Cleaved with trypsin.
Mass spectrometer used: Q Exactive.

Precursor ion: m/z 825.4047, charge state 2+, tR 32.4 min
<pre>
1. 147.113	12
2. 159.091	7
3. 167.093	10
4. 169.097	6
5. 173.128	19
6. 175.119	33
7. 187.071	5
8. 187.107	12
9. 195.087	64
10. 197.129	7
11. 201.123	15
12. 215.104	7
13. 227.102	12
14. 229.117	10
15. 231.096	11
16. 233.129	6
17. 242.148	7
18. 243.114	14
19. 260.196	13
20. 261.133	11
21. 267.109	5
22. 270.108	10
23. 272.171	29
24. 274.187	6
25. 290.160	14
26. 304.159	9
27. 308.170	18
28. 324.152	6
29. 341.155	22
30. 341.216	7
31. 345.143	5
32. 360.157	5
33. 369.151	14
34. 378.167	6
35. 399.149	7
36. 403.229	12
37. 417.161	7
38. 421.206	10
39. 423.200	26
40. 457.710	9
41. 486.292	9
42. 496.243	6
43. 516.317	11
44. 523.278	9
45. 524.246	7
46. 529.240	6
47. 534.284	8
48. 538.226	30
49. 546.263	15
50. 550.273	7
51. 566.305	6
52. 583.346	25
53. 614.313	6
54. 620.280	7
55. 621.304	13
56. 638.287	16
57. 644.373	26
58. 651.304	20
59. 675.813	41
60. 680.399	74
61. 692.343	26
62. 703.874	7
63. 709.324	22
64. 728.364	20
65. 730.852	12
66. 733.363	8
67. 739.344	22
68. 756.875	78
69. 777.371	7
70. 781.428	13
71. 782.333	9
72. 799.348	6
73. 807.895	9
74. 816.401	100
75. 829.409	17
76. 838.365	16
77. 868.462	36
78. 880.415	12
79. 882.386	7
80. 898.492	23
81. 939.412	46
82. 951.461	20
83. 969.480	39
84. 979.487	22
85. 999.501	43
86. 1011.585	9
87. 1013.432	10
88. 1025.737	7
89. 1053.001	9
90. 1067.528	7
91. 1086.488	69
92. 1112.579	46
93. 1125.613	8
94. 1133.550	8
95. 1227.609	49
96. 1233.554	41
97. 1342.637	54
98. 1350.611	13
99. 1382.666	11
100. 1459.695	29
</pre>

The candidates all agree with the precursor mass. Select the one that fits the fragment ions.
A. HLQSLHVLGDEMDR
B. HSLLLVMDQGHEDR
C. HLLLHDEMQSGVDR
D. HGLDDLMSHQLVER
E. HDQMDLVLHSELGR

Best fit: D
b and y ions that find a matching peak: 2 for A, 2 for B, 2 for C, 19 for D and 2 for E.

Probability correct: 0.99
Ions assigned: 175.119 y1, 304.159 y2, 403.229 y3, 516.317 y4, 644.373 y5, 781.428 y6, 868.462 y7, 999.501 y8, 1112.579 y9, 1227.609 y10, 614.313 y10++, 1342.637 y11, 728.364 y12++, 756.875 y13++, 195.087 b2, 308.170 b3, 423.200 b4, 538.226 b5, 651.304 b6, 290.160 b3-H2O, 167.093 a2, 816.401 prec-H2O++, 341.216 int. QLV, 360.157 int. DLM